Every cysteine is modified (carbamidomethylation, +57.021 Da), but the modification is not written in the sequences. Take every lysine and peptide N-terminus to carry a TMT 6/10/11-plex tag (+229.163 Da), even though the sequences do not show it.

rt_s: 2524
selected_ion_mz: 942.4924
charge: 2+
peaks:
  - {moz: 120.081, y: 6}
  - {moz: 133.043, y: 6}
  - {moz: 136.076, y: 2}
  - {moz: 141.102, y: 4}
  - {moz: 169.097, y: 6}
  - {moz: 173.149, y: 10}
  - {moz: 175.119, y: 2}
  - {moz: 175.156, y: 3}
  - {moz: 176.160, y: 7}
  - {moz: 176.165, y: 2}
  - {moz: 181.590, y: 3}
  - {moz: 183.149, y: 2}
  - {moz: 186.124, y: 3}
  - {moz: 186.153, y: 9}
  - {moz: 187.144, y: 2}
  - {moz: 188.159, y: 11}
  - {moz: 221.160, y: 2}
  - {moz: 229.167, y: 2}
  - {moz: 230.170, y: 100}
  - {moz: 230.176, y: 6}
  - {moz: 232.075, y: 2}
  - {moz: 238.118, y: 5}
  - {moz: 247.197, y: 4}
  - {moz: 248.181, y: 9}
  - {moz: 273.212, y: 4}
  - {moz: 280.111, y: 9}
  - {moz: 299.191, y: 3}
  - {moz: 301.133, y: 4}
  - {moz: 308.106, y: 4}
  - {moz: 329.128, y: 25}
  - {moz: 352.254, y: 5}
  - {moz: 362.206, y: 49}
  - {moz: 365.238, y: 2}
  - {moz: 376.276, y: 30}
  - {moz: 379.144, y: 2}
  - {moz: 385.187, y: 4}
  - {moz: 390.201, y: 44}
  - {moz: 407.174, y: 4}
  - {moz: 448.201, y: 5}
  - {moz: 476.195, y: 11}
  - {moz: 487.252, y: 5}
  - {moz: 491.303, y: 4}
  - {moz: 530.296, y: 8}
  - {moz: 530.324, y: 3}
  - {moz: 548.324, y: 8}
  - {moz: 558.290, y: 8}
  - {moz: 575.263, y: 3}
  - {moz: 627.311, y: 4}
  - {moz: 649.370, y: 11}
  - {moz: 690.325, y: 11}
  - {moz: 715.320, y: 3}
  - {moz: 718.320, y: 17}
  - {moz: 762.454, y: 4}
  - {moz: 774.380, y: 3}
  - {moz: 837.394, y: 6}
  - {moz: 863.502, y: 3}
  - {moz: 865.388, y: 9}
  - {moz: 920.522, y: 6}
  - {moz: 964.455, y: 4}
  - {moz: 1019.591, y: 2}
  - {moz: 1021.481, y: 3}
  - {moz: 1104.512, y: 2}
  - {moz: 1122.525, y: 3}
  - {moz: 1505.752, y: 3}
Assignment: CPACFVGTITGDK, high, 99%
Mass error: +0.8 ppm | Bonds covered: 12 of 12 | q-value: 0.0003 | Protein: Phosphoribosylformylglycinamidine synthase (Pfas, D4AB17) | Location: 584-596 | Taxon: Rattus norvegicus | Measured neutral mass: 1882.970 Da
Peak identities: immonium F 120.081; immonium C(cam) 133.043; int. PA-CO 141.102; int. PA 169.097; intact tag 230.170; int. AC 232.075; int. CF-CO 280.111; int. CF 308.106; int. PAC 329.128; a1 362.206; y1 376.276; int. ACF 379.144; b1 390.201; int. CFV 407.174; int. PACF 476.195; b2 487.252; y2 491.303; a3 530.296; y3 548.324; b3 558.290; int. PACFV 575.263; y4 649.370; a4 690.325; b4 718.320; y5 762.454; a5 837.394; y6 863.502; b5 865.388; y7 920.522; b6 964.455; y8 1019.591; b7 1021.481; b8-H2O 1104.512; b8 1122.525

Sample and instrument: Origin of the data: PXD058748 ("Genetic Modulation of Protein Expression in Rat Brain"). The origin of the sample is Rattus norvegicus. Brain proteomes of two parental rat strains and 29 HXB/BXH recombinant inbred strains were profiled by TMT-based proteomics to map genetic regulation of protein expression. Runs are fractions of pooled TMT-labelled samples, so individual strains are mixed within each run. The digesting enzyme was trypsin. Run on Orbitrap Fusion, fragmented with HCD.